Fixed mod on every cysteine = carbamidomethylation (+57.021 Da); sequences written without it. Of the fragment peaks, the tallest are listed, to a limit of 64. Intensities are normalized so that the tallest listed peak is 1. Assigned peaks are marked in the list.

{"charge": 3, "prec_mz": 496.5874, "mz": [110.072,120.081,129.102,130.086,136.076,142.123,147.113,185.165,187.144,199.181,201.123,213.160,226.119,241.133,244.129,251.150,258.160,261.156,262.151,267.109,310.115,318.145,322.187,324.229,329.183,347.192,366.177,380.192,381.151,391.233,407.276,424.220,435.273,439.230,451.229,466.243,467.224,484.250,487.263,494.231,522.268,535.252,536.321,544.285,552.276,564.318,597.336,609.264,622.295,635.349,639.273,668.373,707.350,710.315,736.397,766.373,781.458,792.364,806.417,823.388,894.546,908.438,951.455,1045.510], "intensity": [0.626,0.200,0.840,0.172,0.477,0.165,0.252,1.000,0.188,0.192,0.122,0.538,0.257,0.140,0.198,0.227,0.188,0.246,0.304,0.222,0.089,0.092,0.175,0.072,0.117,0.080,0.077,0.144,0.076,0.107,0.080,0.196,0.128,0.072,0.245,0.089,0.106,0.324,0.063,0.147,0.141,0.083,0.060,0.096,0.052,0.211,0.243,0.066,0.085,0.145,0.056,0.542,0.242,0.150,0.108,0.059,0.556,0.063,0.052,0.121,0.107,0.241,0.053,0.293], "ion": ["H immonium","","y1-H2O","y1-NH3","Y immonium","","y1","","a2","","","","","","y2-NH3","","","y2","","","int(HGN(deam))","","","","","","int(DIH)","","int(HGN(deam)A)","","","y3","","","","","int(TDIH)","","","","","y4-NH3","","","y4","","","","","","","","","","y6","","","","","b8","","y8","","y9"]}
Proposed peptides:
* LTDIHGN(deam)ALQYNK	very high, 98%
Modifications: deamidation on N7
Elemental formula: C65H102N18O22
Mass error: -0.8 ppm
Intensity explained: 35%
Bonds covered: 8 of 12
Source protein: 3'(2'),5'-bisphosphate nucleotidase 1 (Bpnt1, Q9Z0S1)
Protein positions: 262-274

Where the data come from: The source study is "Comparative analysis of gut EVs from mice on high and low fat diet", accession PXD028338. Source organism: Mus musculus. The study asks whether the gut senses metabolic changes and passes them to other tissues through extracellular vesicles. Small intestine-derived extracellular vesicles from mice fed a low-fat diet (healthy) or a high-fat diet (diet-induced prediabetes) were compared by label-free proteomics, with three mice per diet. Digestion of the proteins employed trypsin. What were the spectra measured on? Q Exactive HF.